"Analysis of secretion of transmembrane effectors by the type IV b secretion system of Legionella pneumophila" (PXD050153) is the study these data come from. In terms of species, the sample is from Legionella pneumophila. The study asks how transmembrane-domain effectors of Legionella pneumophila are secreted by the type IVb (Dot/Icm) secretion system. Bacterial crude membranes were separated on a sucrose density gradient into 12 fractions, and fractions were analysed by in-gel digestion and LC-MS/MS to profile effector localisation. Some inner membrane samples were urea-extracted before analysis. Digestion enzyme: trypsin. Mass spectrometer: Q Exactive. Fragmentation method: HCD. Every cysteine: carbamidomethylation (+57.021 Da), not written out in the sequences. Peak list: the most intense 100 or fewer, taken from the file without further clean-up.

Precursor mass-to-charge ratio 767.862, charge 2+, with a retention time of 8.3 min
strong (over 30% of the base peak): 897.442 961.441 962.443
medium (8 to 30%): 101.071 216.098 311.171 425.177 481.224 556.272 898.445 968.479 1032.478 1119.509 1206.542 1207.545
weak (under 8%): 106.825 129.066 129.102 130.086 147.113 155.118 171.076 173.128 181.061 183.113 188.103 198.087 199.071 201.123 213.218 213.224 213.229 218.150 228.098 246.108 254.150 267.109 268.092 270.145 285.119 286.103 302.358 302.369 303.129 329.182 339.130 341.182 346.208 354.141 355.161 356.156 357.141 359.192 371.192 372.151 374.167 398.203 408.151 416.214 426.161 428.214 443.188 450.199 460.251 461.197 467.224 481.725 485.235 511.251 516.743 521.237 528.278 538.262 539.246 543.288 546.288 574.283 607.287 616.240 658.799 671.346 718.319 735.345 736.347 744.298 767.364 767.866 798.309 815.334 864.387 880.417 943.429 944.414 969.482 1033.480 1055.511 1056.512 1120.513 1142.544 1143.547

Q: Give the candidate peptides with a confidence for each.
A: LSQSSAPEQM[+15.9949]NQAK
Conf.: almost certain
Other candidates: nothing close

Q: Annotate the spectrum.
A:
961.441 → y8
897.442 → y8-CH4SO
962.443 → y8 13C
101.071 → Imm-Q
1032.478 → y9
1206.542 → y11
216.098 → internal SQ
1119.509 → y10
556.272 → b6-H2O
311.171 → b3-H2O
898.445 → y8-CH4SO 13C
481.224 → y8(2+)
1207.545 → y11 13C
968.479 → y9-CH4SO
1142.544 → y11-CH4SO
735.345 → y6
1120.513 → y10 13C
1055.511 → y10-CH4SO
1033.480 → y9 13C
198.087 → internal SQ-H2O
416.214 → b4
460.251 → y4
329.182 → b3
228.098 → internal SSA-H2O
607.287 → y5
303.129 → internal SQS
285.119 → internal SQS-H2O
944.414 → y8-NH3
218.150 → y2
201.123 → b2
574.283 → b6
147.113 → y1
658.799 → y12-H2O(2+)
481.725 → y8(2+) 13C
398.203 → b4-H2O
864.387 → y7
173.128 → a2
485.235 → b5-H2O
183.113 → b2-H2O
516.743 → y9(2+)
246.108 → internal SSA
969.482 → y9-CH4SO 13C
130.086 → y1-NH3
1143.547 → y11-CH4SO 13C
546.288 → a6
767.866 → prec(2+)
543.288 → y5-CH4SO
744.298 → internal PEQM[+15.9949]NQ
1056.512 → y10-CH4SO 13C
616.240 → internal PEQM[+15.9949]N
355.161 → internal PEQ
943.429 → y8-H2O
718.319 → y6-NH3
346.208 → y3
374.167 → internal QSSA
188.103 → internal SQ-CO
671.346 → y6-CH4SO
129.102 → y1-H2O
736.347 → y6 13C

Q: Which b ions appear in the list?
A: b2, b3, b4 and b6.

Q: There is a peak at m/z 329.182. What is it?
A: The ion at m/z 329.182 is b3, corresponding to the first 3 residues (LSQ), charge 1+.

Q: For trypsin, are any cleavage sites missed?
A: No.